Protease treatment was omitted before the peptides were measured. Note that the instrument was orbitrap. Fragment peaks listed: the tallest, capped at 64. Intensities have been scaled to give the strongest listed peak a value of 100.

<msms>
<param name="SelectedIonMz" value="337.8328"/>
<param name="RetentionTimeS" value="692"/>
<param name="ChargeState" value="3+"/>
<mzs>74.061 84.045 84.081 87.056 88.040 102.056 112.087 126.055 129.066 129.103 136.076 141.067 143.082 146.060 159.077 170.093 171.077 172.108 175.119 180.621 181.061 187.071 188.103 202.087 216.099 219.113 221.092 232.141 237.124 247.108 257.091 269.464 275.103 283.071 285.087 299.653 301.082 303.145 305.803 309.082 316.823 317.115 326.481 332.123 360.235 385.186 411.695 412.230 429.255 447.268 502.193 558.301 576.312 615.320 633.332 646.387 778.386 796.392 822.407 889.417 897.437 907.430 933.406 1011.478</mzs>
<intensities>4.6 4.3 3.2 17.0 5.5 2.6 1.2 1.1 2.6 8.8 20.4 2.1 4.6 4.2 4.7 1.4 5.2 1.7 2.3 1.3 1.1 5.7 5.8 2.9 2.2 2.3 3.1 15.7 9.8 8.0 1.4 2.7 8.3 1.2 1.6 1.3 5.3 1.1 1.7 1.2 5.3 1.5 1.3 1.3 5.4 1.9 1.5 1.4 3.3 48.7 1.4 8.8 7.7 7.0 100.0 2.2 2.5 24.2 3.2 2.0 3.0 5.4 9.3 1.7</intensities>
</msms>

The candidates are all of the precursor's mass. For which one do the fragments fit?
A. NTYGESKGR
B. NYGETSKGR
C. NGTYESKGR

Best fit: A

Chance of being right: 0.99
Assigned peaks:
- immonium T, 74.061
- immonium E-18, 84.045
- immonium K-17, 84.081
- a1, 87.056
- immonium E, 102.056
- immonium R-17, 112.087
- immonium Y, 136.076
- int(GE-28), 159.077
- y3-17^2, 172.108
- y1, 175.119
- y3^2, 180.621
- int(GE), 187.071
- a2, 188.103
- b2, 216.099
- int(YG), 221.092
- y2, 232.141
- y3, 360.235
- y4-18, 429.255
- y4, 447.268
- y5-18, 558.301
- y5, 576.312
- y6-18, 615.320
- y6, 633.332
- y7-18, 778.386
- y7, 796.392
- y8, 897.437